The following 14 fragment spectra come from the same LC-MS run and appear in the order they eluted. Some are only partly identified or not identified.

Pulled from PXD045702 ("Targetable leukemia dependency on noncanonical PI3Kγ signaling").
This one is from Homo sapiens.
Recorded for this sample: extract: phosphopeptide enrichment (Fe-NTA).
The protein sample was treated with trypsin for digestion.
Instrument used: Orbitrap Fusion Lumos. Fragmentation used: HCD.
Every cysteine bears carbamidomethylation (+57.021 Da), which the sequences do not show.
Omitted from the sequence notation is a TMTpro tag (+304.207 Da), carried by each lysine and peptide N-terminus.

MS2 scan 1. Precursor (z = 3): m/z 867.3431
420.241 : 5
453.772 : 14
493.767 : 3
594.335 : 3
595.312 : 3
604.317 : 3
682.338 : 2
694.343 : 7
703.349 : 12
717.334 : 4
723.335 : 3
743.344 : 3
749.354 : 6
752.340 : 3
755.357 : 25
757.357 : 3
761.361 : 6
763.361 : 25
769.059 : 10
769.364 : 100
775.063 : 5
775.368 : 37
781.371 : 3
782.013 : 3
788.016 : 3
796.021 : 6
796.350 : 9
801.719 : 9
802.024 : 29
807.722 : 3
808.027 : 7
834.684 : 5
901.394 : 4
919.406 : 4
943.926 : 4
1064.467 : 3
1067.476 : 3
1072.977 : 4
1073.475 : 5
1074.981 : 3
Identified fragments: 594.335 is y6; 453.772 is y8++ +RR; 604.317 is y11++ +GED; 752.340 is y13++ +S[Phospho]E; 420.241 is b1 +D; 595.312 is y11-H2O++; 703.349 is y13-H3PO4++; 834.684 is precursor-H3PO4+++
Candidate: DNS[Phospho]NS[Phospho]DS[Phospho]EGEDRRPAGPPR
Confidence in the match: 85%
Alternative assignments: other [15%]
PTMs: phosphorylation on S3, phosphorylation on S5 and phosphorylation on S7; Explained intensity: 12%; Protein match: NFATC2-interacting protein (NFATC2IP, Q8NCF5)

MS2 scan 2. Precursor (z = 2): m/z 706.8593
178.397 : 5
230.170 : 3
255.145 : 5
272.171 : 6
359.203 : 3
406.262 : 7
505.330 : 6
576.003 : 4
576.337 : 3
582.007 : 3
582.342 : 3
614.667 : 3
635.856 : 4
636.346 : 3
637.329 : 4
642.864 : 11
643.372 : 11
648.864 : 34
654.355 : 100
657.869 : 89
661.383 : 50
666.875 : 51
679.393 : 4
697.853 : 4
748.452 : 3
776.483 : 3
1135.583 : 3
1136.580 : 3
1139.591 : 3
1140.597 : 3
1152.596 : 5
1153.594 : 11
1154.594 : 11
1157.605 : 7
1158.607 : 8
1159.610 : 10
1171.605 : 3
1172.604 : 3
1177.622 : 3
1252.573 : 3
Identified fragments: 272.171 is y2 +PR; 359.203 is y3 +S; 654.355 is y6 +PPT; 406.262 is b1 +T; 505.330 is b2 +V; 255.145 is y2-NH3; 636.346 is y6-H2O; 637.329 is y6-NH3; 661.383 is b4-H3PO4; 657.869 is precursor-H3PO4++; 697.853 is precursor-H2O++
Candidate: TVSS[Phospho]PPTSPR
Confidence in the match: 85%
Alternative assignments: TVS[Phospho]SPPTSPR [10%]
Positional isomers that this scan does not fully resolve.
PTMs: phosphorylation on S4; Explained intensity: 55%; Protein match: Signal recognition particle subunit SRP72 (SRP72, O76094)

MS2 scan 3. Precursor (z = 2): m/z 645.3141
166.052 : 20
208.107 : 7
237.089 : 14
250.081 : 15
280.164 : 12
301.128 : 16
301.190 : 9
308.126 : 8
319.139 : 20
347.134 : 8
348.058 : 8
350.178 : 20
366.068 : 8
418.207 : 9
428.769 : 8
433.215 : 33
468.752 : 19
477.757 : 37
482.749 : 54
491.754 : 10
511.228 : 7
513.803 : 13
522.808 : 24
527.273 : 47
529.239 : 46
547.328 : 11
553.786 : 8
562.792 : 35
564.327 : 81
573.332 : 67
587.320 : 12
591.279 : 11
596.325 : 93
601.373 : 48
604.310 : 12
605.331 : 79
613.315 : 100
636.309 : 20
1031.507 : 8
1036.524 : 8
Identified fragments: 166.052 is y1 +M[Oxidation]; 237.089 is y2 +A; 308.126 is y3 +A; 591.279 is y6 +PSV; 491.754 is b6++; 527.273 is b7++ +A; 562.792 is b8++ +A; 601.373 is b3-H3PO4; 433.215 is b5-H2O++; 482.749 is b6-H2O++; 513.803 is b8-H3PO4++; 553.786 is b8-H2O++; 596.325 is precursor-H3PO4++; 613.315 is precursor-CH4SO++; 636.309 is precursor-H2O++
Candidate: ARS[Phospho]PSVAAM[Oxidation]
Confidence in the match: 98%
PTMs: phosphorylation on S3 and oxidation on M9; Explained intensity: 48%; Protein match: Isoform 2 of 3-mercaptopyruvate sulfurtransferase (MPST, P25325-2)

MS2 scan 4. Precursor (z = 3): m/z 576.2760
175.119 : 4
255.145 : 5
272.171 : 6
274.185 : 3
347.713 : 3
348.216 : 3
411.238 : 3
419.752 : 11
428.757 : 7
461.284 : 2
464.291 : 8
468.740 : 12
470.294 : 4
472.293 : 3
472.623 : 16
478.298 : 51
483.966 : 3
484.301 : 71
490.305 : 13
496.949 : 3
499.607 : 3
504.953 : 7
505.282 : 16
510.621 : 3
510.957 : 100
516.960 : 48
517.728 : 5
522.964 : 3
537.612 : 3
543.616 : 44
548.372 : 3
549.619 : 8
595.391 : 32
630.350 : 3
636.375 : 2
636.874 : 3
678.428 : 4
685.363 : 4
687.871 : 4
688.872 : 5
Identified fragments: 175.119 is y1 +R; 272.171 is y2 +P; 595.391 is y5 +PLL; 255.145 is y2-NH3; 678.428 is y6-H3PO4; 517.728 is b5-H3PO4++; 543.616 is precursor-H3PO4+++
Candidate: S[Phospho]RS[Phospho]RT[Phospho]PLLPR
Confidence in the match: 80%
Alternative assignments: other [20%]

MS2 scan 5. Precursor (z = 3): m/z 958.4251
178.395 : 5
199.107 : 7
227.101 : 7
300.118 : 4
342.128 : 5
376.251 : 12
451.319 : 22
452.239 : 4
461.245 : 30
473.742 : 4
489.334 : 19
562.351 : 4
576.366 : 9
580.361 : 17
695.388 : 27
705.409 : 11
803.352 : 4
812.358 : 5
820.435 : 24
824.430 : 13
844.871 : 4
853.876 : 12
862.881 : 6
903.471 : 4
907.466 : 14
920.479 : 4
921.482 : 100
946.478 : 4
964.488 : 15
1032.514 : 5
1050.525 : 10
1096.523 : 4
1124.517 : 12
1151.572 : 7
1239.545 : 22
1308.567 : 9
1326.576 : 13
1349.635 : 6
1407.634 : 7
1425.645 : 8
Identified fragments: 451.319 is y1 +K; 580.361 is y2 +E; 695.388 is y3 +D; 824.430 is y4 +E; 921.482 is y5 +P; 461.245 is y5++; 1050.525 is y6 +E; 1151.572 is y7 +T; 376.251 is b1 +A; 489.334 is b2 +I; 576.366 is b3 +S; 705.409 is b4 +E; 820.435 is b5 +D; 907.466 is b6 +S; 964.488 is b7 +G; 1124.517 is b8 +C; 1239.545 is b9 +D; 1326.576 is b10 +S; 1425.645 is b11 +V; 562.351 is y2-H2O; 903.471 is y5-H2O; 452.239 is y5-H2O++; 1032.514 is y6-H2O; 1349.635 is y9-H3PO4; 946.478 is b7-H2O; 1308.567 is b10-H2O; 1407.634 is b11-H2O; 1096.523 is a8; 199.107 is int(EP-CO); 227.101 is int(EP); 342.128 is int(PED)
Candidate: AISEDSGCDSVT[Phospho]DTEPEDEK isolated at M+1
Confidence in the match: 95%
PTMs: phosphorylation on T12; Explained intensity: 90%; Protein match: Phosphoinositide 3-kinase adapter protein 1 (PIK3AP1, Q6ZUJ8)

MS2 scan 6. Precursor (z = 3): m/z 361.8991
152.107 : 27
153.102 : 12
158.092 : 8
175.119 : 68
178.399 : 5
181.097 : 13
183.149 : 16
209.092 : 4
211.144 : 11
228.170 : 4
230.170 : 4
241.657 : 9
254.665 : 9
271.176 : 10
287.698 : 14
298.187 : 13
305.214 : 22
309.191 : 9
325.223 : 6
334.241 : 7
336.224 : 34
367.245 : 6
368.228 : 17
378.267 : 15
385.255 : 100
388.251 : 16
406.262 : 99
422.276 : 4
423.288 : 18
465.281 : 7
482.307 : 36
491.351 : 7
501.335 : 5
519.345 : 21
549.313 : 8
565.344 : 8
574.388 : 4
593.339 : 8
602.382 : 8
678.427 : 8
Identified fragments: 175.119 is y1 +R; 385.255 is y3 +PL; 482.307 is y4 +P; 241.657 is y4++; 565.344 is y5 +T[Dehydrated]; 678.427 is y6 +L; 406.262 is b1 +T; 519.345 is b2 +L; 602.382 is b3 +T[Dehydrated]; 158.092 is y1-NH3; 271.176 is y2-NH3; 367.245 is y3-H2O; 368.228 is y3-NH3; 465.281 is y4-NH3; 501.335 is b2-H2O; 378.267 is a1; 491.351 is a2; 574.388 is a3; 153.102 is int(T[Dehydrated]P-CO); 181.097 is int(T[Dehydrated]P); 183.149 is int(PL-CO); 211.144 is int(PL); 305.214 is whole tag
Candidate: TLT[Dehydrated]PPLR
Confidence in the match: 90%
PTMs: dehydration on T3; Explained intensity: 73%; Protein match: Zinc finger CCCH domain-containing protein 13 (ZC3H13, Q5T200)

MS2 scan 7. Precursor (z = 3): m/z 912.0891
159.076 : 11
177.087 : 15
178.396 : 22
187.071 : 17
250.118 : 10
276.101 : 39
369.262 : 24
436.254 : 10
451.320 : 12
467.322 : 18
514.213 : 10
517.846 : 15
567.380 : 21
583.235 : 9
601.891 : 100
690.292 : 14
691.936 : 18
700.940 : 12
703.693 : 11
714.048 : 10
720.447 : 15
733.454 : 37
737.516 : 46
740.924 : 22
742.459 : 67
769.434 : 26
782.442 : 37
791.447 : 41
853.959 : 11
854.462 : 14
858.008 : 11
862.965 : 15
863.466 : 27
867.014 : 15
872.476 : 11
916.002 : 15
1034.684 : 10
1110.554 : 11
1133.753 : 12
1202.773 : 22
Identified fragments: 177.087 is y2 +AS; 690.292 is y7; 737.516 is b1 +K; 369.262 is b1++; 467.322 is b3++ +PV; 1034.684 is b4 +T; 517.846 is b4++; 1133.753 is b5 +V; 567.380 is b5++; 159.076 is y2-H2O; 1202.773 is b6-H3PO4; 601.891 is b6-H3PO4++; 700.940 is b8-H3PO4++; 740.924 is b8-H2O++; 791.447 is b9-H3PO4++; 187.071 is int(EG); 514.213 is int(PTEGE)
Candidate: KPVTVS[Phospho]PTT[Phospho]PTS[Phospho]PTEGEAS
Confidence in the match: 70%
Alternative assignments: KPVTVS[Phospho]PT[Phospho]TPTS[Phospho]PTEGEAS [15%]; KPVTVS[Phospho]PTT[Phospho]PT[Phospho]SPTEGEAS [5%]
Positional isomers that this scan does not fully resolve.
Protein match: Cytoplasmic dynein 1 light intermediate chain 1 (DYNC1LI1, Q9Y6G9)

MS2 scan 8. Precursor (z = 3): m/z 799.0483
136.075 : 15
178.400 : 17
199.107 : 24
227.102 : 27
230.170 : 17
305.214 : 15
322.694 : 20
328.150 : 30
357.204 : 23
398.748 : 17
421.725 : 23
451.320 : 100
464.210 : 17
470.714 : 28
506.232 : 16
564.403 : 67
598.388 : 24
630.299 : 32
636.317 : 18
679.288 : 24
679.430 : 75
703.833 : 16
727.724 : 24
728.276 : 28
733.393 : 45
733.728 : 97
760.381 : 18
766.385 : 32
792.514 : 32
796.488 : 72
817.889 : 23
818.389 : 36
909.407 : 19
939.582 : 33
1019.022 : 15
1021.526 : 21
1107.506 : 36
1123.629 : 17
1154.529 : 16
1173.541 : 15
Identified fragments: 451.320 is y1 +K; 564.403 is y2 +L; 679.430 is y3 +D; 792.514 is y4 +L; 939.582 is y5 +F; 728.276 is b10++; 817.889 is y12-H2O++; 322.694 is b3-H3PO4++; 470.714 is b5-H3PO4++; 506.232 is b6-H3PO4++; 679.288 is b10-H3PO4++; 305.214 is whole tag; 818.389 is y12-H2O++ iso1
Candidate: RNS[Phospho]S[Phospho]EASSGDFLDLK isolated at M+1
Confidence in the match: 98%
PTMs: phosphorylation on S3 and phosphorylation on S4; Explained intensity: 41%; Protein match: Jupiter microtubule associated homolog 1 (JPT1, Q9UK76)

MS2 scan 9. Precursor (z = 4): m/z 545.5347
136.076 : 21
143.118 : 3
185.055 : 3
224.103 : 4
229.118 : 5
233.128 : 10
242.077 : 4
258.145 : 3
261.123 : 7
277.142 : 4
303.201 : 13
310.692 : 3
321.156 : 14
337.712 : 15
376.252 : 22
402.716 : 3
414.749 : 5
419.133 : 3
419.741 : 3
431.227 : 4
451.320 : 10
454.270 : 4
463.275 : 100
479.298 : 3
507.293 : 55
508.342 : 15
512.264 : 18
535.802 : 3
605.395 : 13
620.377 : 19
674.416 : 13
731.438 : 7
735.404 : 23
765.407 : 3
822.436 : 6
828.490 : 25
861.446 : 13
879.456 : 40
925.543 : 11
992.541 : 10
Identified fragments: 451.320 is y1 +K; 508.342 is y2 +G; 605.395 is y3 +P; 303.201 is y3++; 512.264 is y7++; 376.252 is b1 +A; 507.293 is b2 +M; 620.377 is b3 +L; 735.404 is b4 +D; 822.436 is b5 +S; 879.456 is b6 +G; 992.541 is b7 +I; 674.416 is y4-H3PO4; 337.712 is y4-H3PO4++; 731.438 is y5-H3PO4; 828.490 is y6-H3PO4; 414.749 is y6-H3PO4++; 925.543 is y7-H3PO4; 463.275 is y7-H3PO4++; 861.446 is b6-H2O; 479.298 is a2; 229.118 is int(LD); 233.128 is int(YP-CO); 258.145 is int(SGI); 261.123 is int(YP); 419.133 is int(PPGS[Phospho]); 431.227 is int(GIYP); 136.076 is immonium Y
Candidate: AMLDSGIYPPGS[Phospho]PGK isolated at M+1
Confidence in the match: 99%
PTMs: phosphorylation on S12; Explained intensity: 91%; Protein match: SNARE-associated protein Snapin (SNAPIN, O95295)

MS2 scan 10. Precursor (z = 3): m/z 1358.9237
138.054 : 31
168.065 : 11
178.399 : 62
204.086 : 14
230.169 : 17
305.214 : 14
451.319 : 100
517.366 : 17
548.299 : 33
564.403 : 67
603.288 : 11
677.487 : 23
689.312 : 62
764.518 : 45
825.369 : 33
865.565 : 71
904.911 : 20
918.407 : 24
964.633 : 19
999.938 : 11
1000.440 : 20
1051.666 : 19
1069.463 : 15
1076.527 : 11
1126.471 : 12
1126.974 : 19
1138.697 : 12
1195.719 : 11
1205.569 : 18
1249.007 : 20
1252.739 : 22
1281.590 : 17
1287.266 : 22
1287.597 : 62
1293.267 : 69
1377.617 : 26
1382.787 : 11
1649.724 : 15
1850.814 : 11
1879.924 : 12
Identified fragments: 451.319 is y1 +K; 564.403 is y2 +L; 677.487 is y3 +I; 764.518 is y4 +S; 865.565 is y5 +T; 964.633 is y6 +V; 1051.666 is y7 +S; 1138.697 is y8 +S; 1195.719 is y9 +G; 1252.739 is y10 +G; 548.299 is b2 +QD; 1076.527 is b6; 1205.569 is b7 +E; 603.288 is b7++; 1377.617 is b9 +GD; 689.312 is b9++; 1649.724 is b12 +TGN; 825.369 is b12++; 918.407 is b13++ +W; 999.938 is b14++ +Y; 305.214 is whole tag; 1000.440 is b14++ iso1
Candidate: QDRENEEGDTGNWYS[Phospho]S[Phospho]DEDEGGSSVTSILK isolated at M+2
Confidence in the match: 95%
PTMs: phosphorylation on S15 and phosphorylation on S16; Explained intensity: 60%; Protein match: Zinc finger CCCH domain-containing protein 4 (ZC3H4, Q9UPT8)

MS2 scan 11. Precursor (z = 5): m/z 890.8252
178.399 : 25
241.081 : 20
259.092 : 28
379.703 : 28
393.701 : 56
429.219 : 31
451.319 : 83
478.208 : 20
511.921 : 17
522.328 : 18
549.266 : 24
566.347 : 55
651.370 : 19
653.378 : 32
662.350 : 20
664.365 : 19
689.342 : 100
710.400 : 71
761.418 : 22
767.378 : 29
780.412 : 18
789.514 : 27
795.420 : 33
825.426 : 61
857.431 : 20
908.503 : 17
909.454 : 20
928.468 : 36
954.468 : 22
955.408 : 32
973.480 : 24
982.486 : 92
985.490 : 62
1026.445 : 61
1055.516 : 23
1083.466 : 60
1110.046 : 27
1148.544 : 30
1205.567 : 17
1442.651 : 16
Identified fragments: 451.319 is y1 +K; 566.347 is y2 +D; 653.378 is y3 +S; 710.400 is y4 +G; 825.426 is y5 +D; 954.468 is y6 +E; 1055.516 is y7 +T; 1442.651 is y10 +EEE; 982.486 is y15++; 1110.046 is y18++ +PSA; 955.408 is b6; 1026.445 is b7 +A; 1083.466 is b8 +G; 973.480 is y15-H2O++; 689.342 is b4-H3PO4; 857.431 is b6-H3PO4; 928.468 is b7-H3PO4; 985.490 is b8-H3PO4; 241.081 is int(EE-H2O); 259.092 is int(EE); 522.328 is int(PPTLL); 549.266 is int(PPPQE); 651.370 is int(PPTLLE); 662.350 is int(PPPQEL); 664.365 is int(PPQELV)
Candidate: EGES[Phospho]PAAGPPPQELVEEEPSAPPTLLEEETEDGSDK isolated at M+1
Confidence in the match: 90%
PTMs: phosphorylation on S4; Explained intensity: 72%; Protein match: Proline-, glutamic acid- and leucine-rich protein 1 (PELP1, Q8IZL8)

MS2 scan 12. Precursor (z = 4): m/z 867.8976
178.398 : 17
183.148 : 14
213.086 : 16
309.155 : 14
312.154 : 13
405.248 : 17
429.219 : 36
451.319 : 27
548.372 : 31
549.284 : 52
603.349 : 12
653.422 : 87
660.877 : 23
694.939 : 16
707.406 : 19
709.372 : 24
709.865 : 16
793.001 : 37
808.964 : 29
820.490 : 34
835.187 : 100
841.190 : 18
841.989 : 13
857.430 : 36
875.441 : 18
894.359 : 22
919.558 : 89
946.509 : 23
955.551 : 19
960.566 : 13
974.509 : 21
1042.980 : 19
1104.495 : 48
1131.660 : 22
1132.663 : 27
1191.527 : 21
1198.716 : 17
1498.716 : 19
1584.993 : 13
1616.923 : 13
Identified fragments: 894.359 is y7; 1104.495 is y9 +PI; 1191.527 is y10 +S; 1498.716 is y13 +PPL; 549.284 is b2 +DE; 875.441 is b5 +PQT; 974.509 is b6 +V; 1042.980 is y19-H3PO4++; 857.430 is b5-H2O; 946.509 is a6; 312.154 is int(VPD)
Candidate: DEPQTVPDVPSFGES[Phospho]PPLSPIDMDTQER isolated at M+1
Confidence in the match: 70%
Alternative assignments: DEPQTVPDVPS[Phospho]FGESPPLSPIDMDTQER isolated at M+1 [20%]
Positional isomers that this scan does not fully resolve.
Protein match: Transcription factor JunD (JUND, P17535)

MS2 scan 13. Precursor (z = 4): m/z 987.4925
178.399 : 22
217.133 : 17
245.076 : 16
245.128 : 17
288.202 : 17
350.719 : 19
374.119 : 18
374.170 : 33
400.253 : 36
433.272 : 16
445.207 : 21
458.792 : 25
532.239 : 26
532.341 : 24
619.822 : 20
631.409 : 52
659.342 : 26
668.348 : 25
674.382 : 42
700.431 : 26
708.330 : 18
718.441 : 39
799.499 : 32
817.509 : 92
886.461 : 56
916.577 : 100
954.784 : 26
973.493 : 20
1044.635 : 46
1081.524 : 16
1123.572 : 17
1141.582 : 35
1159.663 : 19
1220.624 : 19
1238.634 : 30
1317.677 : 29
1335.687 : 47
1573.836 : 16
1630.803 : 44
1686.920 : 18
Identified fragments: 288.202 is y2 +IR; 674.382 is y6; 886.461 is y8 +PD; 973.493 is y9 +S; 1141.582 is y11 +PA; 1238.634 is y12 +P; 619.822 is y12++; 1335.687 is y13 +P; 668.348 is y13++; 433.272 is b1 +Q; 532.341 is b2 +V; 631.409 is b3 +V; 718.441 is b4 +S; 817.509 is b5 +V; 916.577 is b6 +V; 1044.635 is b7 +Q; 1159.663 is b8 +D; 1573.836 is b12; 1686.920 is b13 +L; 1123.572 is y11-H2O; 1220.624 is y12-H2O; 1317.677 is y13-H2O; 659.342 is y13-H2O++; 1630.803 is y16-H3PO4; 1081.524 is y21-H3PO4++; 700.431 is b4-H2O; 799.499 is b5-H2O; 217.133 is int(PF-CO); 245.076 is int(DE); 245.128 is int(PF); 374.119 is int(DEE); 374.170 is int(PFE); 445.207 is int(PFEA); 532.239 is int(PFEAS)
Candidate: QVVSVVQDEEVGLPFEASPES[Phospho]PPPASPDGVTEIR isolated at M+1
Confidence in the match: 90%
Alternative assignments: QVVSVVQDEEVGLPFEAS[Phospho]PESPPPASPDGVTEIR isolated at M+1 [10%]
Positional isomers that this scan does not fully resolve.
PTMs: phosphorylation on S21; Explained intensity: 88%; Protein match: Protein Niban 2 (NIBAN2, Q96TA1)

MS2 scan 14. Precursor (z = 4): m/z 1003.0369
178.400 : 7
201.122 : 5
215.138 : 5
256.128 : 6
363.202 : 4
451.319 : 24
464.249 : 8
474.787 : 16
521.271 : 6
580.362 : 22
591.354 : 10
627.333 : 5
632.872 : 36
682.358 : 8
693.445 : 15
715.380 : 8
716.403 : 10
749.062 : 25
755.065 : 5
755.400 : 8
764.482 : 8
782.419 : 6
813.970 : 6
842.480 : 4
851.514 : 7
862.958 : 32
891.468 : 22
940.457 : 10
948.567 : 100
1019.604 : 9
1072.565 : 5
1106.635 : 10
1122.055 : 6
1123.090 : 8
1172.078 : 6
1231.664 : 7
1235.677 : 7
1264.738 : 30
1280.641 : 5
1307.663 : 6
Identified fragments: 451.319 is y1 +K; 580.362 is y2 +E; 693.445 is y3 +L; 764.482 is y4 +A; 851.514 is y5 +S; 948.567 is y6 +P; 474.787 is y6++; 1019.604 is y7 +A; 1106.635 is y8 +S; 1235.677 is y9 +E; 591.354 is b5++; 940.457 is b11++; 716.403 is y11-H2O++; 1264.738 is b6-H3PO4; 632.872 is b6-H3PO4++; 862.958 is b10-H3PO4++; 891.468 is b11-H3PO4++; 1122.055 is b15-NH3++; 1172.078 is b16-H2O++; 201.122 is int(VT); 215.138 is int(TL); 256.128 is int(SAP)
Candidate: DSELKT[Phospho]PPS[Phospho]VGPPSVTVVTLESAPSALEK isolated at M+1
Confidence in the match: 80%
Alternative assignments: DS[Phospho]ELKTPPS[Phospho]VGPPSVTVVTLESAPSALEK isolated at M+1 [5%]
Positional isomers that this scan does not fully resolve.
Protein match: Msx2-interacting protein (SPEN, Q96T58)